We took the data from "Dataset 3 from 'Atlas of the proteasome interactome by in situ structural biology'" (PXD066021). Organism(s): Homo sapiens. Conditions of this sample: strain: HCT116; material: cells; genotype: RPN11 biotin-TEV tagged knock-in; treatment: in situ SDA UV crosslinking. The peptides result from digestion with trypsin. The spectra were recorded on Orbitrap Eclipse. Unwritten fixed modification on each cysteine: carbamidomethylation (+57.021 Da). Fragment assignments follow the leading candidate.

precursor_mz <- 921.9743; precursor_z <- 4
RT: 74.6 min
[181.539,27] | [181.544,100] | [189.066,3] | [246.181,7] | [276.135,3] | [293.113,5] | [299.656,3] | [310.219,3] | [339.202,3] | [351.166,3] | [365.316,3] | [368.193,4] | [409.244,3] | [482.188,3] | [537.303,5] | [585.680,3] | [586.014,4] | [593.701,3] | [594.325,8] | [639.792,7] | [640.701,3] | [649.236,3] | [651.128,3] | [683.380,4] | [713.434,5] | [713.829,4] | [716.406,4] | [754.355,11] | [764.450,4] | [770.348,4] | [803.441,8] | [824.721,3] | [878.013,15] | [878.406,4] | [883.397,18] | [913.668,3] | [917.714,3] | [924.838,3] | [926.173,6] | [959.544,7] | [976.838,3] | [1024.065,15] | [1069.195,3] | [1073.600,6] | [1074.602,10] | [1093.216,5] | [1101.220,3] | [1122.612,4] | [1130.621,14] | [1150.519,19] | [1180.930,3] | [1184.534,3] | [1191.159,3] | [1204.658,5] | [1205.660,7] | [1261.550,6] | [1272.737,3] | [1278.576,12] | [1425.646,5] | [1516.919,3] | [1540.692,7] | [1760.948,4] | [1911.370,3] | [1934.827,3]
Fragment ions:
246.181 y(2)
409.244 y(3)
537.303 y(5)
594.325 y(6)
754.355 y(7)
883.397 y(8)
1150.519 y(11)
1278.576 y(12)
639.792 y(12)++
1425.646 y(13)
770.348 y(14)++
713.434 b(6)
764.450 b(13)++
878.013 b(15)++
585.680 b(15)+++
959.544 b(16)++
1024.065 b(17)++
1073.600 b(18)++
1130.621 b(19)++
1069.195 b(28)+++
1261.550 y(12)-NH3
339.202 b(3)-NH3
917.714 precursor-NH3++++
276.135 FQ internal
293.113 YE internal
586.014 b(15)+++ iso1
Top hit: LNKPFLFDTKPLIVQYEVNFQN(-nh3)GIECGGAYVK
Confidence: 0.70
Also possible: nothing close
Observed mass: 3683.868 Da